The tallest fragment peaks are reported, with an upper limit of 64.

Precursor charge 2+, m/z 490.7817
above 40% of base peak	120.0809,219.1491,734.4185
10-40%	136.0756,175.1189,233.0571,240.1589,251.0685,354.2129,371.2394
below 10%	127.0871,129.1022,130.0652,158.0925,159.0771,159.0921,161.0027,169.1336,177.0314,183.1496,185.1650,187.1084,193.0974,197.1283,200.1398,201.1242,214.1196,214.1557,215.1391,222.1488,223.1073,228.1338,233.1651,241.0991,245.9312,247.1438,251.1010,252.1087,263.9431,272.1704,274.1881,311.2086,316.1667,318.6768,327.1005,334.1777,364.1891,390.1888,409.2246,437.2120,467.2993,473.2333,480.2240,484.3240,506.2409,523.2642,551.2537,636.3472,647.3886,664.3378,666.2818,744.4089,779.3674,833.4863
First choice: FVSYLPVR
Posterior probability: 0.99
Could also be: none
Chemical formula: C48H73N11O11; Theoretical neutral mass: 979.5491 Da; Mass error: -0.3 ppm; Intensity explained: 70%; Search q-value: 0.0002; Protein: Uncharacterized protein (PTSG_00818, F2TXK2); Location: 930-937; Organism: Salpingoeca rosetta; Observed mass: 979.549 Da; Stretches of unproven order: none
Peak identities: 120.0809 immonium F, 136.0756 immonium Y, 158.0925 y1-NH3, 169.1336 internal PV-CO, 175.1189 y1, 187.1084 internal VS, 197.1283 internal PV, 219.1491 a2, 223.1073 internal SY-CO, 247.1438 b2, 251.1010 internal SY, 274.1881 y2, 316.1667 b3-H2O, 334.1777 b3, 354.2129 y3-NH3, 364.1891 internal SYL, 371.2394 y3, 467.2993 y4-NH3, 484.3240 y4, 647.3886 y5, 734.4185 y6, 833.4863 y7

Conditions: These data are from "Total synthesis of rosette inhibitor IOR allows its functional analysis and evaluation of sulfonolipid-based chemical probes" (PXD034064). Peptides were produced with trypsin as the protease.